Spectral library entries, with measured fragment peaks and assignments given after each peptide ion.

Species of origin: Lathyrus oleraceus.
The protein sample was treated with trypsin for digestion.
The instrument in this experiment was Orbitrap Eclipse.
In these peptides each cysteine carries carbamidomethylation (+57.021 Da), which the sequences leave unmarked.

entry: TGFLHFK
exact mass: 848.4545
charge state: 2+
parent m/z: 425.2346
     Ion m/z        Abund          ion
      74.060           33           a1
      84.044           13
      84.081           19   imm. K-NH3
      86.096           14     imm. L/I
      87.055            2
     110.071           53       imm. H
     113.071            9
     115.050            3
     120.081          100       imm. F
     129.102           17       y1-H2O
     130.086           12       y1-NH3
     131.081           38           a2
     136.076            4
     141.066            3       b2-H2O
     147.113           17           y1
     150.066            2
     159.076           26           b2
     166.061            3
     175.119            2
     177.102           16 internal GF-CO
     205.098            2  internal GF
     223.156            6 internal LH-CO
     233.165            6 internal FL-CO
     234.124            7
     251.151           27  internal LH
     257.140           13 internal HF-CO
     261.124            3
     261.160            2  internal FL
     264.988            2
     272.666            2        y4 2+
     276.171            5       y2-H2O
     285.135           32  internal HF
     288.135            4       b3-H2O
     294.182           43           y2
     303.146            7
     306.146            9           b3
     330.071            3
     346.201           11        y5 2+
     374.711           13        y6 2+
     380.209            5
     395.220            2
     398.220           49 internal FLH
     410.219            2
     413.230            5       y3-H2O
     416.231            6 precursor-H2O 2+
     427.246           14
     431.241           59           y3
     455.241           23 internal GFLH
     509.288            2
     510.283            2
     511.268            2
     517.293            4
     526.314            2       y4-H2O
     528.293            4           a5
     538.278            3       b5-H2O
     544.325           39           y4
     545.289            5 internal FLHF
     556.289            4           b5
     563.299            2
     574.314           10
     602.310           14
     620.322            3
     691.393           28           y5
     748.415           42           y6
Match probability: 0.99